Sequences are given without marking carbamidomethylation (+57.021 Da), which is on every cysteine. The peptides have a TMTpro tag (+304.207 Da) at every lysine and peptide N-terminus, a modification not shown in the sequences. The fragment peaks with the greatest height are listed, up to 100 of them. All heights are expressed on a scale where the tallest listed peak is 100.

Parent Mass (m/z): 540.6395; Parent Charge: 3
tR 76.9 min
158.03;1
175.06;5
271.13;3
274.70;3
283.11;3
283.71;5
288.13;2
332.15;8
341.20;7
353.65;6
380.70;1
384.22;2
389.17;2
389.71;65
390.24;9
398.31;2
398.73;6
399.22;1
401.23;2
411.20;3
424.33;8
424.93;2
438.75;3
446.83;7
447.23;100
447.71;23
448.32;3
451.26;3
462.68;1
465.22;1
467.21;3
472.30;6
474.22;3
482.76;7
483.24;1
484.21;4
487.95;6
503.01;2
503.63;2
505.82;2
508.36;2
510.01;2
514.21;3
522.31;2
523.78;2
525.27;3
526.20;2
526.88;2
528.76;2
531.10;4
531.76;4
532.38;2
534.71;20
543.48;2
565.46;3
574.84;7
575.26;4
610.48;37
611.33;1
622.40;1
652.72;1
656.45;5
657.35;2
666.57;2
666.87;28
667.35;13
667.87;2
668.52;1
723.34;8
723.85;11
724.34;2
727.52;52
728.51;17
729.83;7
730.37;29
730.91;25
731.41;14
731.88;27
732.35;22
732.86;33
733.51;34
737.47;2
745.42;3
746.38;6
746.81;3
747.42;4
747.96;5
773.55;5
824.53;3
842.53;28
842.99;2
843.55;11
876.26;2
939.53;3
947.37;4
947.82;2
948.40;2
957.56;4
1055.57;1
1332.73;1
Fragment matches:
| m/z | ion |
|---|---|
| 175.06 | y1 +R |
| 472.30 | y4 +ALL |
| 543.48 | y5 +A |
| 656.45 | y6 +L |
| 727.52 | y7 +A |
| 842.53 | y8 +D |
| 957.56 | y9 +D |
| 274.70 | b2++ +SR |
| 332.15 | b3++ +D |
| 389.71 | b4++ +D |
| 447.23 | b5++ +D |
| 482.76 | b6++ +A |
| 574.84 | b8++ +LA |
| 610.48 | b9++ +A |
| 1332.73 | b10 +L |
| 666.87 | b10++ |
| 723.85 | b11++ +L |
| 271.13 | y2-NH3 |
| 534.71 | parent-H2O+++ |
| 657.35 | y6 M+1 |
| 728.51 | y7 M+1 |
Proposed sequence: SRDDDALAALLR [99%]
Precursor mass error: +0.2 ppm
Protein's organism: Streptomyces formicae
Residues the ladder does not order: S1-R2

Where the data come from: Organism of origin: Streptomyces formicae. Sample details: material: whole-cell biomass; medium: SFM agar; time: 5 days growth. For digestion, trypsin was used. MS/MS on Orbitrap Eclipse, fragmentation by CID. Fragments were measured at unit resolution, so match them within 0.5 m/z.